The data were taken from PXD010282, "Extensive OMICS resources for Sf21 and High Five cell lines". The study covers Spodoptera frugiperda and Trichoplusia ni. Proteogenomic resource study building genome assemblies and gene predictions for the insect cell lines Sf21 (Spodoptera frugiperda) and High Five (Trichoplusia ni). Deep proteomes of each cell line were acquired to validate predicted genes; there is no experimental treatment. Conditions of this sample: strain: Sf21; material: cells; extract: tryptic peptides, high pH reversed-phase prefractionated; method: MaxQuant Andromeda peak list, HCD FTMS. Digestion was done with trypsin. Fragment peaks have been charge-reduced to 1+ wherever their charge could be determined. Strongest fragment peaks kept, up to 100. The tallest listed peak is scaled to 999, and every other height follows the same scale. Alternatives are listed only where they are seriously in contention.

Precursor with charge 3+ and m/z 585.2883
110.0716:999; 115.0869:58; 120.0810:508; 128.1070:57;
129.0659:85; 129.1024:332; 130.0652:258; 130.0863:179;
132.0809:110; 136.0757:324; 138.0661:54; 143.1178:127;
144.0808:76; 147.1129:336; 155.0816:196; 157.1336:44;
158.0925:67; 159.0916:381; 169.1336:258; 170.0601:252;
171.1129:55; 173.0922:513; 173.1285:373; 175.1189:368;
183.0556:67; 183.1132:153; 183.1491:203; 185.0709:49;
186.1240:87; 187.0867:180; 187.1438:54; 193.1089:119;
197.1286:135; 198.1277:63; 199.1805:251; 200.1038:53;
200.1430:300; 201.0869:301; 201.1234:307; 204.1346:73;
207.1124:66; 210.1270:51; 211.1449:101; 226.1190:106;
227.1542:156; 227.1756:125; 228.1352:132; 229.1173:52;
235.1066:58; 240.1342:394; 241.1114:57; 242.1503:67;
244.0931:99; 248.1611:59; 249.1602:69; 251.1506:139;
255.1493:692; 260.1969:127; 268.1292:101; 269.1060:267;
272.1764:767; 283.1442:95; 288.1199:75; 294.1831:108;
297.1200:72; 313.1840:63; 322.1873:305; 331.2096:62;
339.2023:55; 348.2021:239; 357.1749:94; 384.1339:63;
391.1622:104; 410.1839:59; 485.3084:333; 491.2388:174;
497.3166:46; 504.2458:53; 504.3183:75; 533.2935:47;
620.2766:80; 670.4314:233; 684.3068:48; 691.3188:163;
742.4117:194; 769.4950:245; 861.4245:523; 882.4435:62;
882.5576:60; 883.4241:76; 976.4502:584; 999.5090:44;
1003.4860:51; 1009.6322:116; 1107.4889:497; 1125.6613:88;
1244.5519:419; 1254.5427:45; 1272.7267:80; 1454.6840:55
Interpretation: WLPLHMN[Deamidated]GLAEC[Carbamidomethyl]GVR
ID confidence: near certain
Modifications: deamidation on N7 and carbamidomethylation on C12 | Elemental formula: C77H120N22O21S2 | Explained intensity: 31% | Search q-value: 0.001 | Observed mass: 1752.843 Da | Residues whose order the peaks leave open: W1-L2, P3-L4, G8-L9, G13-V14
Matched peaks: [(175.1189, "y(1)"), (331.2096, "y(3)"), (491.2388, "y(4)"), (620.2766, "y(5)"), (691.3188, "y(6)"), (861.4245, "y(8)"), (976.4502, "y(9)"), (1107.4889, "y(10)"), (1244.5519, "y(11)"), (1454.6840, "y(13)"), (158.0925, "y(1)-NH3"), (272.1764, "a(2)"), (242.1503, "int GLA"), (348.2021, "int PLH"), (357.1749, "int N[Deamidated]GLA"), (384.1339, "int HMN[Deamidated]"), (110.0716, "H immonium"), (159.0916, "W immonium")]